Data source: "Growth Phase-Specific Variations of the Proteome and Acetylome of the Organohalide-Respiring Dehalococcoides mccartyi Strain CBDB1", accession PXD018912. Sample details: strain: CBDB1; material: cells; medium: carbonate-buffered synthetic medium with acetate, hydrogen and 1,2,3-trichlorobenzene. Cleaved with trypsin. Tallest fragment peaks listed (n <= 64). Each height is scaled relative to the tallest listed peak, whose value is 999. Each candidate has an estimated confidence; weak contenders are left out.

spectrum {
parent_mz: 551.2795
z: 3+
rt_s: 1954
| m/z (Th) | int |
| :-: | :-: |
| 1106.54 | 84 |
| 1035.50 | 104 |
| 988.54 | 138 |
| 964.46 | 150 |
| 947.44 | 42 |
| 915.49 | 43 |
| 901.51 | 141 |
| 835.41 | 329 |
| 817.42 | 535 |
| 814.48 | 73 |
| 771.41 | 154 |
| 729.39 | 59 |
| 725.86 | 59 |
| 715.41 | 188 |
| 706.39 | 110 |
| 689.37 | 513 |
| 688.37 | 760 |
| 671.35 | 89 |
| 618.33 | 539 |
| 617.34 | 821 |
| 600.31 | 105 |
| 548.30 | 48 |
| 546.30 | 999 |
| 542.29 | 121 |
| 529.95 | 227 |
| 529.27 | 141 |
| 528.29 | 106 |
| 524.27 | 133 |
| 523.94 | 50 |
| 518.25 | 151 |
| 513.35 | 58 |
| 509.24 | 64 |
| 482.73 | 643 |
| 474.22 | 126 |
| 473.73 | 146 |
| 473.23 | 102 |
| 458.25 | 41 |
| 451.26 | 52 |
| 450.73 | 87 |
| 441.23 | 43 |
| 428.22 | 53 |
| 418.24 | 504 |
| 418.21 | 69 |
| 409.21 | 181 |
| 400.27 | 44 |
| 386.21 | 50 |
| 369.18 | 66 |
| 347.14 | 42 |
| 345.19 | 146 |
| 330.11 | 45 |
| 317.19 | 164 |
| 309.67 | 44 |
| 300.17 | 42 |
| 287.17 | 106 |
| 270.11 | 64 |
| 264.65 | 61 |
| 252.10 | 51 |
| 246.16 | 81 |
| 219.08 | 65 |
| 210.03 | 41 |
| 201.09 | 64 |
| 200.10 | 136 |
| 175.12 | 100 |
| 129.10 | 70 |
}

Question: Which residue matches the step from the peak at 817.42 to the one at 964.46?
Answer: The match is methionine (M) with oxidation: gap 147.04, residue mass 147.04.

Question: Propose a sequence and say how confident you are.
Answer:
1. KGTPYAAQM(+15.99)AAQTAAR	99%

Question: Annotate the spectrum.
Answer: y1 = 175.12; internal AQ = 200.10; internal M(+15.99)A = 219.08; y2 = 246.16; y5-H2O 2+ = 264.65; b3 = 287.17; y3-NH3 = 300.17; b6 2+ = 309.67; y3 = 317.19; b7 2+ = 345.19; internal AQM(+15.99) = 347.14; y8-CH4SO 2+ = 386.21; b8 2+ = 409.21; y8 2+ = 418.21; y4 = 418.24; y9-H2O 2+ = 473.23; b9-H2O 2+ = 473.73; b9-NH3 2+ = 474.22; b9 2+ = 482.73; b10-H2O 2+ = 509.24; b10 2+ = 518.25; y5-H2O = 528.29; b5-H2O = 529.27; parent-CH4SO 3+ = 529.95; y5 = 546.30; b6-H2O = 600.31; y6 = 617.34; b6 = 618.33; b7-H2O = 671.35; y7 = 688.37; b7 = 689.37; y8-CH4SO = 771.41; b8 = 817.42; y8 = 835.41; b9-NH3 = 947.44; b9 = 964.46; b10 = 1035.50; b11 = 1106.54

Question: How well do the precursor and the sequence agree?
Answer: Since the calculated m/z is 551.2789, the error works out to +1.1 ppm.

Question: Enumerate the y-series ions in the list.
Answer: y1, y2, y3, y4, y5, y6, y7 and y8.